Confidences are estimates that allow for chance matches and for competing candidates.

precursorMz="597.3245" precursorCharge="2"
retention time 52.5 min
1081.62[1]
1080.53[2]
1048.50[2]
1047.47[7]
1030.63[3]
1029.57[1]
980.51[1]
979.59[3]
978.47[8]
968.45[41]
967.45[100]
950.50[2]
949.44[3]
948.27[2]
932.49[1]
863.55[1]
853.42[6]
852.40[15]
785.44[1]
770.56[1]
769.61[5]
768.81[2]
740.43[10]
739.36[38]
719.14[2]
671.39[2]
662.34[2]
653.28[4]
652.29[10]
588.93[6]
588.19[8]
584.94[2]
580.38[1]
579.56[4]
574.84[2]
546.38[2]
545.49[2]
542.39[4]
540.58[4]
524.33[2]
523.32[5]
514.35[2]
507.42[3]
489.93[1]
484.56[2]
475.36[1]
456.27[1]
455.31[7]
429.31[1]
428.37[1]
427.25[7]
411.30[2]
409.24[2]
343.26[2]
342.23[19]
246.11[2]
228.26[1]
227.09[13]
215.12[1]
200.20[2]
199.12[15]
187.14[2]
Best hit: LIDLSENYVK (prob. 0.99)
Modified residues: none
Matched intensity: 79%
Cleavages seen: 7 of 9
Source protein: Magnesium-transporting ATPase, P-type 1 (mgtB, A0A9X8RMH2)
Residues: 429-438
Organism: Clostridioides difficile
Neutral mass: 1192.634 Da
Order taken from the database: Y8-V9
Annotation: 199.12 -> a2, 227.09 -> b2, 342.23 -> b3, 409.24 -> y3, 427.25 -> a4, 455.31 -> b4, 456.27 -> b4 iso1, 523.32 -> y4, 542.39 -> b5, 588.19 -> precursor-18^2, 652.29 -> y5, 671.39 -> b6, 739.36 -> y6, 740.43 -> y6 iso1, 785.44 -> b7, 852.40 -> y7, 853.42 -> y7 iso1, 949.44 -> y8-18, 967.45 -> y8, 968.45 -> y8 iso1, 1030.63 -> b9-17, 1047.47 -> b9, 1048.50 -> b9 iso1

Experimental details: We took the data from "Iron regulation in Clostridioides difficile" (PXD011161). Sample source (organism): Clostridioides difficile 050-P50-2011. enzyme=trypsin. The instrument in this experiment was LTQ Orbitrap Elite; ions were fragmented by CID. Expect fragment mass errors of up to 0.5 m/z.